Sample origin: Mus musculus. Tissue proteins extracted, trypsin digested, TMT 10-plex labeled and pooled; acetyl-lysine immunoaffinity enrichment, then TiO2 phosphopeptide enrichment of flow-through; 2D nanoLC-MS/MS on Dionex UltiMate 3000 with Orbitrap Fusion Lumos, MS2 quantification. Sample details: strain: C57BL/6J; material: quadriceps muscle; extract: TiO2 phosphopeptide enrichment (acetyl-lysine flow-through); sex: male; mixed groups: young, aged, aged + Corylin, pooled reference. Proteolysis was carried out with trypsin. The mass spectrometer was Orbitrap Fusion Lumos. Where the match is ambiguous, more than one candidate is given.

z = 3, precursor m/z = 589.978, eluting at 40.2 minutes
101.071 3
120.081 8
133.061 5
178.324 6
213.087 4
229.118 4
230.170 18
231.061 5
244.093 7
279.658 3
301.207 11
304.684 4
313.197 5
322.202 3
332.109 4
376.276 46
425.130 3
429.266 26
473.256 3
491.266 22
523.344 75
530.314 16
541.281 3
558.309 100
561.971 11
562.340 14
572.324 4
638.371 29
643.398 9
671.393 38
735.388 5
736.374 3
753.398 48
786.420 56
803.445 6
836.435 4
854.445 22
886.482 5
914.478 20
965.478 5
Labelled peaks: y1 (376.28); y2 (523.34); y3 (638.37); y4 (753.40); y5 (854.45); b1 (301.21); b2 (429.27); b3 (558.31); b4 (671.39); b5 (786.42); b6 (914.48); y4-H2O (735.39); y4-NH3 (736.37); y5-H2O (836.44); y6-NH3 (965.48); b3-NH3 (541.28); a3 (530.31); a4 (643.40); a6 (886.48); int. ID (229.12); int. N(+0.98)D (231.06); int. DQ (244.09); int. TN(+0.98)D (332.11); immonium Q (101.07); immonium F (120.08); whole tag (230.17)
Match: (+229.16)-AQEIDQTN(+0.98)DFK(+229.16)
Conf.: near certain, 99%
Modifications: a TMT 6/10/11-plex tag on the N-terminus, deamidation on N8 and a TMT 6/10/11-plex tag on K11
Calculated monoisotopic mass: 1766.9092 Da
Organism: Mus musculus
Observed mass: 1766.912 Da